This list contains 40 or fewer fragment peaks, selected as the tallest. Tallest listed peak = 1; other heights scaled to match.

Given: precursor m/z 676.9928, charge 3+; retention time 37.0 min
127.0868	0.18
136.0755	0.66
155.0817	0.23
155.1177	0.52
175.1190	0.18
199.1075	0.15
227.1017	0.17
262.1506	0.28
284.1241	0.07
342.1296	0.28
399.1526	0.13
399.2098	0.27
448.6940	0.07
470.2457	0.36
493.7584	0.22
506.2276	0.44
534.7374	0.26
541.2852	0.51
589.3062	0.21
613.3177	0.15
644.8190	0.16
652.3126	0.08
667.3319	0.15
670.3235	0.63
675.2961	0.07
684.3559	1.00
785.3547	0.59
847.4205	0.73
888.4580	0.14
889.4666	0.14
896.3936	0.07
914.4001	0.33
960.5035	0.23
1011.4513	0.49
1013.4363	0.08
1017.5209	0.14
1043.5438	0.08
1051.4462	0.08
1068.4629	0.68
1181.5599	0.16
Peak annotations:
ion	m/z
int. GP-CO	127.0868
Y immonium	136.0755
int. GP	155.0817
y1	175.1190
int. PE-CO	199.1075
int. PE	227.1017
y2	262.1506
int. GPE	284.1241
int. PED	342.1296
int. GPED	399.1526
y3	399.2098
y8-H2O++	448.6940
y4	470.2457
y9++	506.2276
y10++	534.7374
y5	541.2852
y6-H2O	652.3126
b6-H2O	667.3319
y6	670.3235
y7	785.3547
y8-H2O	896.3936
y8	914.4001
y9	1011.4513
y10-NH3	1051.4462
y10	1068.4629
y11	1181.5599
Proposed peptide: [Acetyl]-IVETEAYLGPEDEAAHSR, 90%
Modifications: acetylation on the N-terminus; Theoretical neutral mass: 2027.9436 Da; Precursor error: +6.4 ppm; Neutral mass: 2027.957 Da; Residues the ladder does not order: I1-Y7

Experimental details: Organism: Homo sapiens. The proteins had been digested by trypsin. Fragmentation was done with HCD.